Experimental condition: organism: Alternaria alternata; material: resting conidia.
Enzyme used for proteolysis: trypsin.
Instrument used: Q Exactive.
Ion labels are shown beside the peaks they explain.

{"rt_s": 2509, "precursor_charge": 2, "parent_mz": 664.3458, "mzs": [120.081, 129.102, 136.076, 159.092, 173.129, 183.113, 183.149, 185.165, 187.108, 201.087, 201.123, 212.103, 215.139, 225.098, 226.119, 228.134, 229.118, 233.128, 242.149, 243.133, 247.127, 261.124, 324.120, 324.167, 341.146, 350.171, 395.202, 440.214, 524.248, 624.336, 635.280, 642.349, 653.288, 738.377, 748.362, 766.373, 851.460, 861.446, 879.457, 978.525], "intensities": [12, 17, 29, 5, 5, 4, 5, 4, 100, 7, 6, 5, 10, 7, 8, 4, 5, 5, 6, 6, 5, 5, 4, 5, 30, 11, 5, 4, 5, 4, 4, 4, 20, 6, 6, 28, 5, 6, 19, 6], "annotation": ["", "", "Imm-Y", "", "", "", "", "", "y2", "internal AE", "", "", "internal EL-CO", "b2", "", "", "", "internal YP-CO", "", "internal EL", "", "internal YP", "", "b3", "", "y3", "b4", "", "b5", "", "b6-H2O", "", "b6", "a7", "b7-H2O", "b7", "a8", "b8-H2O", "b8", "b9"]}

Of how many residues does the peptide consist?
12 residues in total.

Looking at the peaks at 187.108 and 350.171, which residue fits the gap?
Subtraction gives 163.063, which matches the residue mass of tyrosine (Y) (163.063).

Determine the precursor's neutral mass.
Taking the proton mass 1.00728 off the m/z and then multiplying by 2 gives 1326.677 Da.

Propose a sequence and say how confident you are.
HSVAEELLVYPA, probability 99%